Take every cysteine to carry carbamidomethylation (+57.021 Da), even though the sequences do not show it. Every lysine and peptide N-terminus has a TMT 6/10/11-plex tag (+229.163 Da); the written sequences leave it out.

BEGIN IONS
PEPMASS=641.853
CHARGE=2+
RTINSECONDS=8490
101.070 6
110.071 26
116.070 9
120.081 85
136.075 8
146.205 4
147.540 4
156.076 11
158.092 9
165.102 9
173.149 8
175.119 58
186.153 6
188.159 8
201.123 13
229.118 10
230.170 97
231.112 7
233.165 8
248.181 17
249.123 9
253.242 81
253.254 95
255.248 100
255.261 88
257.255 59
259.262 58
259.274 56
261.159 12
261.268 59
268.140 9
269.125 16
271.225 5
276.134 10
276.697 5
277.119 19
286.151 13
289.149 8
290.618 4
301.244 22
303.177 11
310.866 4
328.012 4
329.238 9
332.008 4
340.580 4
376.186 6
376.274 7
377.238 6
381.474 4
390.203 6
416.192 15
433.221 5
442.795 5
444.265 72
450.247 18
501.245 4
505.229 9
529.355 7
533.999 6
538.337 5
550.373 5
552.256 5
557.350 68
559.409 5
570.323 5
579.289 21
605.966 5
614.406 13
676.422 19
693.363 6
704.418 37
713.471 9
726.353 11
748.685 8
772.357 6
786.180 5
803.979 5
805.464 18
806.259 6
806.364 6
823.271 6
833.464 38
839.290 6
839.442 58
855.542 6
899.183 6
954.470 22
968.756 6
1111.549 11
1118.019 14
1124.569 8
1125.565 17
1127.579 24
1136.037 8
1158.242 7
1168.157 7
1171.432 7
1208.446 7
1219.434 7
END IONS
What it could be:
- VDLFEFQR: 99%
Molecular formula: C57[13C]4H92N13[15N]O16 | Theoretical neutral mass: 1281.6920 Da | Share of listed intensity explained: 39% | Backbone bonds with an ion: 7 of 7 | From protein: F-box/LRR-repeat protein 2 (MGAL_10B074018, A0A8B6FUZ3) | Protein's organism: Mytilus galloprovincialis | Order not shown by the fragments: none
Peak labels: 101.070: imm. Q, 120.081: imm. F, 158.092: y1-17, 175.119: y1, 230.170: cleaved tag, 286.151: y2-17, 301.244: a1, 303.177: y2, 329.238: b1, 376.186: int DLF, 390.203: int LFE, 433.221: y3-17, 444.265: b2, 450.247: y3, 505.229: int DLFE, 529.355: a3, 557.350: b3, 579.289: y4, 676.422: a4, 704.418: b4, 726.353: y5, 805.464: a5, 833.464: b5, 839.442: y6, 954.470: y7

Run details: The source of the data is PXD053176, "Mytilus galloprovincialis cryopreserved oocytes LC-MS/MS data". The sample material stems from Mytilus galloprovincialis. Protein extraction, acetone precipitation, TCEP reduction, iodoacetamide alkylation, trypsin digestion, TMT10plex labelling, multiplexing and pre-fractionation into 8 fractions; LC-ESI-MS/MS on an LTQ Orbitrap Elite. The sample: material: oocytes; multiplexed conditions: seawater control, DMSO 1.5 M, ethylene glycol 1.5 M, each cryoprotectant with flash freezing or monitored slow freezing; fraction: 5. Digest: trypsin. The mass spectrometer was LTQ Orbitrap Elite.